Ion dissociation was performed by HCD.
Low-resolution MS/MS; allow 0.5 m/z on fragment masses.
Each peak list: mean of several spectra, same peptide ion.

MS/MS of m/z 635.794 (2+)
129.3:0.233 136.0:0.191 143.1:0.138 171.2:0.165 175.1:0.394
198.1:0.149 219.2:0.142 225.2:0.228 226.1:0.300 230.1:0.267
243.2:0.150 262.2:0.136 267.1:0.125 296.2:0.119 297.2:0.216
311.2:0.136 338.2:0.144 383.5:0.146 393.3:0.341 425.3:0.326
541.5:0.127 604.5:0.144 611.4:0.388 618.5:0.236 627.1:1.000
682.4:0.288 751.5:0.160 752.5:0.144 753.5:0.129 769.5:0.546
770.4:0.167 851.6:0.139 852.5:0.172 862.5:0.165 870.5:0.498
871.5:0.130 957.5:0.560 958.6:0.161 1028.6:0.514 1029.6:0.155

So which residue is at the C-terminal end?
Arginine, i.e. R.

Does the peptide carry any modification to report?
No modification to report.

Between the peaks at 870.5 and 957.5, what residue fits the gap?
It works out to 87.0, which fits serine (S) (residue mass 87.0).

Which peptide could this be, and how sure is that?
QNASTSAWSYR (prob. 99%)

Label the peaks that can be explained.
m/z 627.1: parent-H2O++
m/z 957.5: y8
m/z 769.5: y6
m/z 1028.6: y9
m/z 870.5: y7
m/z 175.1: y1
m/z 611.4: y4
m/z 425.3: y3
m/z 226.1: b2-NH3
m/z 682.4: y5
m/z 225.2: b2-H2O
m/z 297.2: b3-NH3
m/z 852.5: y7-H2O
m/z 770.4: y6 isotope
m/z 958.6: y8 isotope
m/z 751.5: y6-H2O
m/z 1029.6: y9 isotope
m/z 243.2: b2
m/z 338.2: y2
m/z 871.5: y7 isotope
m/z 296.2: b3-H2O